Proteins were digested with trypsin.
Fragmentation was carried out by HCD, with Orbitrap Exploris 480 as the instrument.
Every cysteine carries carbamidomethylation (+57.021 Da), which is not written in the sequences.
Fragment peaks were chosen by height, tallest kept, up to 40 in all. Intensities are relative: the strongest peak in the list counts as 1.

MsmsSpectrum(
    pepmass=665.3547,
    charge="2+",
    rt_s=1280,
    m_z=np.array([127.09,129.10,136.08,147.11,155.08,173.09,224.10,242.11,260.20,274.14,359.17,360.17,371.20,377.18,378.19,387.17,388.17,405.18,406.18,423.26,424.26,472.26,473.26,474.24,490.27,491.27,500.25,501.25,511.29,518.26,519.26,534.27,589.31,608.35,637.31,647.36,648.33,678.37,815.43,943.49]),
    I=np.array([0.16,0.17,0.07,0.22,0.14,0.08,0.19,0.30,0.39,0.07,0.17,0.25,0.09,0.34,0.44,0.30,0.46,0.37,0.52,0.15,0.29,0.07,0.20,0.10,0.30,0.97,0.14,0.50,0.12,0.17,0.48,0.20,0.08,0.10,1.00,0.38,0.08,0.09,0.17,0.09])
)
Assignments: [(147.11, "y1 +K"), (678.37, "y6"), (815.43, "y7 +H"), (943.49, "y8 +Q"), (173.09, "b2 +TA"), (274.14, "b3 +T"), (129.10, "y1-H2O"), (155.08, "b2-H2O")]
Peptide candidates:
  TATLQHIE(+14.02)TSSK: 35%
  something else: 65%
Measured neutral mass: 1328.695 Da